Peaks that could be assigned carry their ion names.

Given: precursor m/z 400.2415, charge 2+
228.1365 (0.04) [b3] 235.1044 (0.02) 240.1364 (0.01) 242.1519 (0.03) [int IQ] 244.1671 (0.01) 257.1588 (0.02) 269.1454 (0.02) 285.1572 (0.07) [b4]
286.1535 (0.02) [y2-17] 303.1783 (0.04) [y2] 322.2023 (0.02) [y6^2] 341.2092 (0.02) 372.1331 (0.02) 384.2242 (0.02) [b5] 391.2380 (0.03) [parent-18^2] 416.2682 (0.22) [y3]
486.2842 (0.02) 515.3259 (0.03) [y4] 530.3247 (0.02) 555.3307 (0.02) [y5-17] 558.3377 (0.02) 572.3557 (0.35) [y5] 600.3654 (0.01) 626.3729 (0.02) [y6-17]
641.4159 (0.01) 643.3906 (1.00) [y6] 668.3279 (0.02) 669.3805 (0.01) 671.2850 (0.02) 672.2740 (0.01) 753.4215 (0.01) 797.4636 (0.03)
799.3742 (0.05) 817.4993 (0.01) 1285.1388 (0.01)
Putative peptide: GVAGVIQR
Probability correct: 0.99
Modified residues: none
Chemical formula: C34H62N12O10
Calculated monoisotopic mass: 798.4712 Da
Explained intensity: 84%
Observed mass: 798.468 Da

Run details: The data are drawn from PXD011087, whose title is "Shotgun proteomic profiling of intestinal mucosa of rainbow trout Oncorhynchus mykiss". Sample from Oncorhynchus mykiss. Sample details: material: posterior intestinal mucosa; treatment: Yersinia ruckeri biotype 1 (CSF007-82) bath exposure; time: 3 days post exposure; extract: FASP tryptic digest. Proteins were proteolysed with trypsin. The instrument in this experiment was TripleTOF 5600.